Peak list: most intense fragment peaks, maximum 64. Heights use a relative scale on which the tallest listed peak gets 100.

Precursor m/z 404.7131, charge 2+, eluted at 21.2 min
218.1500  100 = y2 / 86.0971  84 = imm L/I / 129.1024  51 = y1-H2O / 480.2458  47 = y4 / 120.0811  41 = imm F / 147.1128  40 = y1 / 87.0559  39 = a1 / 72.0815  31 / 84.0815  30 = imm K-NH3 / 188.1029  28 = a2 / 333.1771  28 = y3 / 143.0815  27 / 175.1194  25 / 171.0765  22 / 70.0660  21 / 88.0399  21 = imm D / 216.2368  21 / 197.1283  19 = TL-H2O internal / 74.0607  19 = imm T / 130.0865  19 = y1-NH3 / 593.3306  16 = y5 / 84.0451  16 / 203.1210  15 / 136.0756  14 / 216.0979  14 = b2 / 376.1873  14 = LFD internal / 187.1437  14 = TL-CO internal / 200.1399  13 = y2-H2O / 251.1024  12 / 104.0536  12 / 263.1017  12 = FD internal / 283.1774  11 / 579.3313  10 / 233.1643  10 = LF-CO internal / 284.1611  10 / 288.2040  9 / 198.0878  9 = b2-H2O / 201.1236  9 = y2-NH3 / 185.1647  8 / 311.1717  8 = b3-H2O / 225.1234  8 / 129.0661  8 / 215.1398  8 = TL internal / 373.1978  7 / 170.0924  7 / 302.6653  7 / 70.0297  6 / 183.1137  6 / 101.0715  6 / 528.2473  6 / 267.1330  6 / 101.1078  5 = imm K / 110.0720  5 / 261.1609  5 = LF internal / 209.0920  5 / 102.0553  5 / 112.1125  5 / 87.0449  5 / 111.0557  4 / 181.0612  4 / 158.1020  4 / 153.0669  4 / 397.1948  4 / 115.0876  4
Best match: NTLFDAK (very high, 99%)
Modified residues: none
Formula: C36H57N9O12
Theoretical neutral mass: 807.4127 Da
Bond coverage: 5 of 6
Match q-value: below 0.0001
Neutral mass: 807.412 Da

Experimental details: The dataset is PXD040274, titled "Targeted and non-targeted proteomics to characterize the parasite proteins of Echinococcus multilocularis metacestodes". Sample from Echinococcus multilocularis. Sample conditions: material: metacestode vesicle tissue; method: nanoLC C18, Q Exactive, data-dependent label-free. The proteins were cleaved with trypsin. Fragmentation: HCD.